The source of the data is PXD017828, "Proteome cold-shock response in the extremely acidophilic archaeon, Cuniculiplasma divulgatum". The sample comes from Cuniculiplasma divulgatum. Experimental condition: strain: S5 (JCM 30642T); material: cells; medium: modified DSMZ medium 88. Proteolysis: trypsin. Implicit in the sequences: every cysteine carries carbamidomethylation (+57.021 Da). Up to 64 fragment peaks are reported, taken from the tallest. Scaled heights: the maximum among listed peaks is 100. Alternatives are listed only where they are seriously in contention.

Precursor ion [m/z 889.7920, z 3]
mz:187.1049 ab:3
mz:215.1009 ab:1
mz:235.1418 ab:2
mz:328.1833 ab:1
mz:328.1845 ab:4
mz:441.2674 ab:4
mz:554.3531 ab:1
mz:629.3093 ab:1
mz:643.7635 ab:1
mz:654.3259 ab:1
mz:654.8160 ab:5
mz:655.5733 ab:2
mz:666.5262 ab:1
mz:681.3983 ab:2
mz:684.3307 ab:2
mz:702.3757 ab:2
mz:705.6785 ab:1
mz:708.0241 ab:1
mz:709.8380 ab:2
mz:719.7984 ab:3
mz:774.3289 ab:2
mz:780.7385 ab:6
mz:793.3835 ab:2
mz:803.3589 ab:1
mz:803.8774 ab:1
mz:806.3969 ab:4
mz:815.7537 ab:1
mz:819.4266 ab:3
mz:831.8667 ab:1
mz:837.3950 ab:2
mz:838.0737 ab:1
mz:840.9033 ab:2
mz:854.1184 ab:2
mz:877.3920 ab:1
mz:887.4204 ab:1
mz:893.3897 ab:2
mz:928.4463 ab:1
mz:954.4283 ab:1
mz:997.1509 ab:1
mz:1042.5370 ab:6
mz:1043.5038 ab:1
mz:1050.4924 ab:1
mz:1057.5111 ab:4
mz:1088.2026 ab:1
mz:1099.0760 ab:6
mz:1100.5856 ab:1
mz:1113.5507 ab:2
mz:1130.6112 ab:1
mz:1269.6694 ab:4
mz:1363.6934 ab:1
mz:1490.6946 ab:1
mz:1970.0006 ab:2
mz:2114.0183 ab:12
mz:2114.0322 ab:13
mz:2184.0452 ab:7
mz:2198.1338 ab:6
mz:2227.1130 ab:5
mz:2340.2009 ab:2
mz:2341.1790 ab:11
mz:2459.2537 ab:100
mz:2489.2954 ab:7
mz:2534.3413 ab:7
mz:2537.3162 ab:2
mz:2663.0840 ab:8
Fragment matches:
mz,ion
2114.0183,y20
1057.5111,y20++
2227.1130,y21
2340.2009,y22
215.1009,b2
328.1845,b3
441.2674,b4
554.3531,b5
2534.3413,y24-H2O
928.4463,b18-H2O++
1099.0760,b21-NH3++
187.1049,a2
Candidates, best first:
1. DVIIIPGTHTDTLDHASSLLNYGSK | 60%
2. something else | 40%